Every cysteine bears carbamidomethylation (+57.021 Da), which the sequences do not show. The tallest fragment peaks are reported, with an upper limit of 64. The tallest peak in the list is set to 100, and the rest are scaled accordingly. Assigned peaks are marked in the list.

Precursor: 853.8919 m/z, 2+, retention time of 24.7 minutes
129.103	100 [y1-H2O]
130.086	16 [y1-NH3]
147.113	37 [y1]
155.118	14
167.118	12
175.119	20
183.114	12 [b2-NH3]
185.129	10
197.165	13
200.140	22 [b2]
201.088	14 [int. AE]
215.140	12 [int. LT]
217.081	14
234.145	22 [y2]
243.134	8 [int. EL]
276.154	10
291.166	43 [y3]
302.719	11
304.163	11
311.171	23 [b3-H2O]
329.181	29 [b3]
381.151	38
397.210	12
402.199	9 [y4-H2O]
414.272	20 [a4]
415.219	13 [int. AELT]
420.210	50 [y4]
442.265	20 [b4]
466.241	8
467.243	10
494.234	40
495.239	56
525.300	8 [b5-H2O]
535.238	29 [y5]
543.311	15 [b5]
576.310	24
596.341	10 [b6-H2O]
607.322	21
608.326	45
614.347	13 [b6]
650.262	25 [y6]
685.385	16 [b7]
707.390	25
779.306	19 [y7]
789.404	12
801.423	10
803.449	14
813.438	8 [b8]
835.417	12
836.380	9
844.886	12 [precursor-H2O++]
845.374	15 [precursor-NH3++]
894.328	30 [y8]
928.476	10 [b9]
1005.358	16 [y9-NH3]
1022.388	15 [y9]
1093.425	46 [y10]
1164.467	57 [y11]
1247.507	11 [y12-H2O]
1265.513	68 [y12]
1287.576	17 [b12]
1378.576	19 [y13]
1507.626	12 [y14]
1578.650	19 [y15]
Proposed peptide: KAELTAAQDEDDEGSK (near certain)
Molecular formula: C68H111N19O32
Error: +2.9 ppm
Share of listed intensity explained: 68%
Order not shown by the fragments: none

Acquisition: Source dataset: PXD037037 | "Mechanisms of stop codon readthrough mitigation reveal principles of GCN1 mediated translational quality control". Species in the dataset: Caenorhabditis elegans and Homo sapiens. Cleavage enzyme: trypsin. How were the spectra acquired? On Q Exactive HF, using HCD.